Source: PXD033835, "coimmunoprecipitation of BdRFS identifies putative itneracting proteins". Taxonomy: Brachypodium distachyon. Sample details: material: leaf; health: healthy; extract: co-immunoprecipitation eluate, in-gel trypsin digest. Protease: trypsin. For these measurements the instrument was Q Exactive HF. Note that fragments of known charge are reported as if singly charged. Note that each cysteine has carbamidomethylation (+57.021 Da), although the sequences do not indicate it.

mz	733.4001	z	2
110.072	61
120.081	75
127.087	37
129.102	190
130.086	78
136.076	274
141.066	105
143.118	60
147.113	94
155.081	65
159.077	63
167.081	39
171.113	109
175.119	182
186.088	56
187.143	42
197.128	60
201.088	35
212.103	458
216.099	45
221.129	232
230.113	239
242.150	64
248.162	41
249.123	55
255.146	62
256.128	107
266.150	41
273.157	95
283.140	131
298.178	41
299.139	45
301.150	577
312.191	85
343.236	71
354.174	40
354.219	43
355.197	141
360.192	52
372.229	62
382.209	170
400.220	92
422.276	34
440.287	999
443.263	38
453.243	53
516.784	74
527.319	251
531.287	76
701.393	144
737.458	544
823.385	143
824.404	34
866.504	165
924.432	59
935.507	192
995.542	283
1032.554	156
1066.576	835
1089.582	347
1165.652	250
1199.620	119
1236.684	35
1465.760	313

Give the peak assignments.
440.287: y4
1066.576: y10
301.150: b4
737.458: y7
212.103: b3-H2O
995.542: y9
527.319: y5
1165.652: y11
230.113: b3
129.102: y1-H2O
382.209: b5-H2O
866.504: y8
283.140: b4-H2O
171.113: int. AV
141.066: b2-H2O
273.157: a4
147.113: y1
400.220: b5
130.086: y1-NH3
343.236: y3
242.150: int. AAV
159.077: b2
197.128: int. PV
143.118: int. AV-CO
453.243: b6-H2O
298.178: int. PIS
1236.684: y12
201.088: int. AE
422.276: y4-H2O

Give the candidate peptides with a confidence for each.
GTAAVAEEPISPPVK, probability 99%

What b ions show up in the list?
b2, b3, b4 and b5.

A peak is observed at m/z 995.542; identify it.
Ion: y9. m/z: 995.542. Corresponds to the last 9 residues (EEPISPPVK), charge 1+.

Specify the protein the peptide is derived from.
Aldehyde dehydrogenase domain-containing protein (LOC100833155, I1GZ41), residues 50 to 64.

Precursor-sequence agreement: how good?
Theory gives m/z 733.3985; the error is then +2.2 ppm.